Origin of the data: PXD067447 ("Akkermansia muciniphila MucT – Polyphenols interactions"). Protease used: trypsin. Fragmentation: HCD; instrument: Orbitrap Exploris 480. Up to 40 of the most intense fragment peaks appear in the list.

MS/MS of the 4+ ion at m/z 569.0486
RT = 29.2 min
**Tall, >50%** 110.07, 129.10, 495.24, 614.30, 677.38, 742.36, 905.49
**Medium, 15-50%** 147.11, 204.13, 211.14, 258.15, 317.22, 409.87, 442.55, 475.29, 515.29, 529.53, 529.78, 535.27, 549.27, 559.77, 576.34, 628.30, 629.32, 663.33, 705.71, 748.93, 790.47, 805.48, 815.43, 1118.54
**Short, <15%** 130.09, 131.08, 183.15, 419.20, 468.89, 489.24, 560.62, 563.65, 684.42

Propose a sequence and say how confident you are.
{"GTHEYRGLFGHIDITTGTLGK": 0.99}

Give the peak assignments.
110.07,immonium H
129.10,y1-H2O
130.09,y1-NH3
131.08,a2
147.11,y1
204.13,y2
317.22,y3
419.20,b11 3+
475.29,y5
495.24,b13 3+
529.53,y19 4+
529.78,y19 4+ M+1
559.77,b10 2+
576.34,y6
628.30,b11 2+
677.38,y7
705.71,y19 3+
742.36,b13 2+
790.47,y8
905.49,y9
1118.54,b10